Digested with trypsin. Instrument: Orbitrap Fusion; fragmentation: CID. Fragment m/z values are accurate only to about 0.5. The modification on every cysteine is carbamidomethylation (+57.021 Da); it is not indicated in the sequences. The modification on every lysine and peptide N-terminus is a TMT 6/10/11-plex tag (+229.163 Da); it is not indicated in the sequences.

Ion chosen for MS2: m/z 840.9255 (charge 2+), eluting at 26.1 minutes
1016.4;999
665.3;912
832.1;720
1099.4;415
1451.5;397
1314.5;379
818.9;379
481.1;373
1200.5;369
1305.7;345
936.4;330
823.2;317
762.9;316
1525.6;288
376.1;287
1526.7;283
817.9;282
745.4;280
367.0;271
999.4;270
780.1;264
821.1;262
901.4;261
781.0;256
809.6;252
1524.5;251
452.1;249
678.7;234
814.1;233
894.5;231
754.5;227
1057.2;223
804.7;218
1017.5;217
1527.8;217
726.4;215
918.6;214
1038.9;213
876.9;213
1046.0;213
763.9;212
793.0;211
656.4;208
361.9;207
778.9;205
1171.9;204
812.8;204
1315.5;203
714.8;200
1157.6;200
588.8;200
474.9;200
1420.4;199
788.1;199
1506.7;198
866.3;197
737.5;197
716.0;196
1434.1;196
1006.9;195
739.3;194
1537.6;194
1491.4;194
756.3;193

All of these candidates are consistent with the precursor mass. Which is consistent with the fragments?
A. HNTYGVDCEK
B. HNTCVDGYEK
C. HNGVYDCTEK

HNTYGVDCEK, listed as A. b and y ions matched to peaks: 14 for A, 8 for B and 7 for C.

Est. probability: 99%
Assignments:
- 367.0: b1
- 376.1: y1
- 481.1: b2
- 588.8: b8 2+
- 665.3: y3
- 832.1: p-H2O 2+
- 901.4: b6
- 936.4: y6
- 999.4: b7-NH3
- 1016.4: b7
- 1017.5: b7 13C
- 1099.4: y7
- 1200.5: y8
- 1314.5: y9
- 1315.5: y9 13C